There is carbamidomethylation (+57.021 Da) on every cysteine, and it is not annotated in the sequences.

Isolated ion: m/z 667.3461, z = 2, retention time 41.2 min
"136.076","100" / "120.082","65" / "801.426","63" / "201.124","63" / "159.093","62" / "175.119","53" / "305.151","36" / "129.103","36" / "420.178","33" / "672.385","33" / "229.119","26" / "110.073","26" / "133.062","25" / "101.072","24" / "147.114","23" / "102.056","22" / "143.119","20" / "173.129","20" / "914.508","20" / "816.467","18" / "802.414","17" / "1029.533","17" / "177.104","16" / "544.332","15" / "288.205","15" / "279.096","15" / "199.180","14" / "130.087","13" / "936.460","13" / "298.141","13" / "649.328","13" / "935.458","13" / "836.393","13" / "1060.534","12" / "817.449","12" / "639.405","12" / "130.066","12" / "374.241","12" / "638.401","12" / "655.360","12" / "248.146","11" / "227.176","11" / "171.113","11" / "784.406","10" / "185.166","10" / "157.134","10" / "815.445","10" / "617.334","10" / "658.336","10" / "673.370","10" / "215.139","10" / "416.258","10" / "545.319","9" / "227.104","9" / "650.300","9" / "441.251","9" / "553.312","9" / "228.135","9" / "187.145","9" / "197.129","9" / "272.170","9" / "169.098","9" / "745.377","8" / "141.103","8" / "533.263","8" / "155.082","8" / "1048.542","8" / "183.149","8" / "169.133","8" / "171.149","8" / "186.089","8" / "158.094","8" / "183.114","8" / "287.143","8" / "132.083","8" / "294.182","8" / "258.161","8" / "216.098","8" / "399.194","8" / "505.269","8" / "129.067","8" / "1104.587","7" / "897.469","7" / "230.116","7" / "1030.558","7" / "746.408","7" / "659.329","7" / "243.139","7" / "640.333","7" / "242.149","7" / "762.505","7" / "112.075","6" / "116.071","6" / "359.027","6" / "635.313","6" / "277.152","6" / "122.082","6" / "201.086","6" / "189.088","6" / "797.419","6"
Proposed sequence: [Formyl]-LYDIEQQQIR, 0.85
Precursor mass error: +7.7 ppm
Share of listed intensity explained: 32%
Bond coverage: 7 of 9
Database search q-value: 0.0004
Source protein: Lambda-crystallin homolog (CRYL1, Q9Y2S2)
Location: 34-43
Organism: Homo sapiens
Order not fixed by the main ion series: L1-Y2
Fragment ions: {"imm(Y)": 136.076, "y6": 801.426, "y1": 175.119, "b2": 305.151, "b3": 420.178, "y5": 672.385, "imm(Q)": 101.072, "imm(E)": 102.056, "y7": 914.508, "y8": 1029.533, "y2": 288.205, "y5-NH3": 655.360, "y6-NH3": 784.406, "prec-H2O²⁺": 658.336, "y3": 416.258, "b4": 533.263, "y1-NH3": 158.094, "b2-H2O": 287.143, "a4": 505.269, "a2": 277.152}

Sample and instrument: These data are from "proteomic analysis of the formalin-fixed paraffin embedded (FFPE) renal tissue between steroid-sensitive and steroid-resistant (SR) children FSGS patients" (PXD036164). Species of origin: Homo sapiens. Sample details: material: kidney biopsy, formalin-fixed paraffin-embedded; clinical group: focal segmental glomerulosclerosis (children). Digestion enzyme: trypsin. These are HCD spectra acquired on Q Exactive HF.